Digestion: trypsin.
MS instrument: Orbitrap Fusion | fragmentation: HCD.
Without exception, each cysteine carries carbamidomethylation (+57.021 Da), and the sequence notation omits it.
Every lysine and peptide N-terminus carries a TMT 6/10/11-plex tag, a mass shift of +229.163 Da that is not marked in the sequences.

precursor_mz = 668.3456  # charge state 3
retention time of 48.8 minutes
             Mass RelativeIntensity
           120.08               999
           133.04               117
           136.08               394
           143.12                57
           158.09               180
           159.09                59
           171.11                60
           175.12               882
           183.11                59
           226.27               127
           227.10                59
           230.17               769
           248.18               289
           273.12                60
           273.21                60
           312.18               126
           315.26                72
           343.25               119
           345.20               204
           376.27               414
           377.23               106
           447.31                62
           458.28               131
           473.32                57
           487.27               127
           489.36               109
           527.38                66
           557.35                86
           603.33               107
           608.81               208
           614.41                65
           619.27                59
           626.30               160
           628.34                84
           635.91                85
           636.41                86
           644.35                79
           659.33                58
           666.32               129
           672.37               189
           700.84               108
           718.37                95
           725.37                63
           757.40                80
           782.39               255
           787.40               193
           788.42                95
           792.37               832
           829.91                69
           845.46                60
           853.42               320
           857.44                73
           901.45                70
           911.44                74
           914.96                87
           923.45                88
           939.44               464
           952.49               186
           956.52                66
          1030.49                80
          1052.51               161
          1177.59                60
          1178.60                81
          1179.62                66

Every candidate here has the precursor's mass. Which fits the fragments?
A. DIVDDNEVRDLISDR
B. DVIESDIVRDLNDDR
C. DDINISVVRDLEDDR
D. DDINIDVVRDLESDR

Candidate A.

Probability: 99%
Annotation:
158.09  y1-NH3
175.12  y1
230.17  cleaved tag
273.12  y2-NH3
345.20  b1
458.28  b2
487.27  y8++
557.35  b3
608.81  y10++
666.32  y11++
672.37  b4
700.84  b10++
718.37  y6
757.40  b11++
787.40  b5
829.91  y14++
857.44  b13++
901.45  b6
914.96  b14++
956.52  y8-NH3
1030.49  b7